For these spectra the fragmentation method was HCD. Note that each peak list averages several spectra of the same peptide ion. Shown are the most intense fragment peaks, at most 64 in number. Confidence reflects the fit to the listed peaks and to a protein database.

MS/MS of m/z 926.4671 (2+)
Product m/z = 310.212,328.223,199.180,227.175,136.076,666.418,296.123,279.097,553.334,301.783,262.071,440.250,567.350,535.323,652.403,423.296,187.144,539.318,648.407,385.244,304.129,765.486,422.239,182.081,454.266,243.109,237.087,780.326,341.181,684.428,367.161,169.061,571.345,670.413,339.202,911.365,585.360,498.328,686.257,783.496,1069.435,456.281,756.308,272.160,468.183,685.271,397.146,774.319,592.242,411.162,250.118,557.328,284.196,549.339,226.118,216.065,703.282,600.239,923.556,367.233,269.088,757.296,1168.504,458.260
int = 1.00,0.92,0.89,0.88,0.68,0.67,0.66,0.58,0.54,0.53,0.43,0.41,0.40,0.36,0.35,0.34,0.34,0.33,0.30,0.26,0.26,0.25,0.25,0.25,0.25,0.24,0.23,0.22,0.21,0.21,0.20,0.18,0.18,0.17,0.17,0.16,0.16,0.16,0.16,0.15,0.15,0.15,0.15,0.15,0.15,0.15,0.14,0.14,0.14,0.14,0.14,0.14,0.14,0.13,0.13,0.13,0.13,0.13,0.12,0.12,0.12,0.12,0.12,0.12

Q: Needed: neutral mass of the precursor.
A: Evaluating 2 × (m/z − 1.00728) gives 1850.920 Da.

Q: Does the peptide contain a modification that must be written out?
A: Modifications to report: none.

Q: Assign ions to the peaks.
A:
182.081	y1 +Y
296.123	y2 +N
367.161	y3 +A
780.326	y8
911.365	y9 +M
1069.435	y11 +GT
1168.504	y12 +V
227.175	b2 +II
328.223	b3 +T
498.328	b5 +IG
585.360	b6 +S
684.428	b7 +V
783.496	b8 +V
279.097	y2-NH3
310.212	b3-H2O
423.296	b4-H2O
567.350	b6-H2O
666.418	b7-H2O
765.486	b8-H2O
923.556	b10-H2O
199.180	a2
243.109	GGQ internal
272.160	TIG internal
385.244	ITIG internal
136.076	imm Y

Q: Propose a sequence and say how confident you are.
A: IITIGSVVGTMGNGGQANY (confidence 99%)